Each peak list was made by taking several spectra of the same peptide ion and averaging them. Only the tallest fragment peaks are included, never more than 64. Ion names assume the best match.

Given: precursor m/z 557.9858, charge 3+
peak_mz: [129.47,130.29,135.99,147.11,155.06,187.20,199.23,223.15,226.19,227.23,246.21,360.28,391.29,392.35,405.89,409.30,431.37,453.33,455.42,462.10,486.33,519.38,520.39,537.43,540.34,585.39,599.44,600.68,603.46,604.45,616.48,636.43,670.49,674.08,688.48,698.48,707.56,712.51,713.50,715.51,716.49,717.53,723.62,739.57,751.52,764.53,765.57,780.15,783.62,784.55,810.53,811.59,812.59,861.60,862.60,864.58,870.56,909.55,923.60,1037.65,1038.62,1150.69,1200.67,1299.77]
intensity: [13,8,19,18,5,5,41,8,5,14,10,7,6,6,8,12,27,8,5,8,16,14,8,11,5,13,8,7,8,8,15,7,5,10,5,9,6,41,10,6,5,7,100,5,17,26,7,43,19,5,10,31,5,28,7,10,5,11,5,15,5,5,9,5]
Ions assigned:
147.11	y1 +K
246.21	y2 +V
409.30	y3 +Y
537.43	y4 +Q
636.43	y5 +V
707.56	y6 +A
764.53	y7 +G
861.60	y8 +P
431.37	y8++
616.48	y11++ +RDV
674.08	y12++ +D
723.62	y13++ +V
780.15	y14++ +L
227.23	b2 +IL
712.51	b6
811.59	b7 +V
391.29	y3-H2O
392.35	y3-NH3
199.23	a2
713.50	b6 iso1
765.57	y7 iso1
812.59	b7 iso1
862.60	y8 iso1
What it could be:
1. ILVDRDVPGAVQYVK, 99%
PTMs: none; Chemical formula: C76H126N20O22; Cleavages seen: 13 of 14; Order taken from the database: R5-D6

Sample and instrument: The biological source of the sample is Zea mays. These are HCD spectra. Low-resolution MS/MS; allow 0.5 m/z on fragment masses.